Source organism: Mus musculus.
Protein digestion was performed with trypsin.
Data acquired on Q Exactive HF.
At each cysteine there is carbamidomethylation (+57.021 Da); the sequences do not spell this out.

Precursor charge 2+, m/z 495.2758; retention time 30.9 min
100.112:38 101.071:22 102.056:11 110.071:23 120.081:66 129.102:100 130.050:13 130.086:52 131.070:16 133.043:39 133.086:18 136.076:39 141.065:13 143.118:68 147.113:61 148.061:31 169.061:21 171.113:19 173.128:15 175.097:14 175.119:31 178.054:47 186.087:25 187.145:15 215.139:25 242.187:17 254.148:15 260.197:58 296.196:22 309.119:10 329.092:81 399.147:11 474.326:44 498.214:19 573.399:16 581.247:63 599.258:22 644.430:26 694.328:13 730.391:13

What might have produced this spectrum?
QGCAVTLLK
Chance of being right: 99%
Lower-ranked matches: -

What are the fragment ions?
101.071: a1, 129.102: y1-18, 130.086: y1-17, 133.043: imm C(cam), 147.113: y1, 169.061: b2-17, 186.087: b2, 242.187: y2-18, 260.197: y2, 329.092: b3-17, 399.147: b4-18, 474.326: y4, 498.214: b5-18, 573.399: y5, 599.258: b6-18, 644.430: y6

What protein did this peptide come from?
Ras GTPase-activating-like protein IQGAP1 (Iqgap1, Q9JKF1), residues 318 to 326 (other genes whose proteins hold it: 1).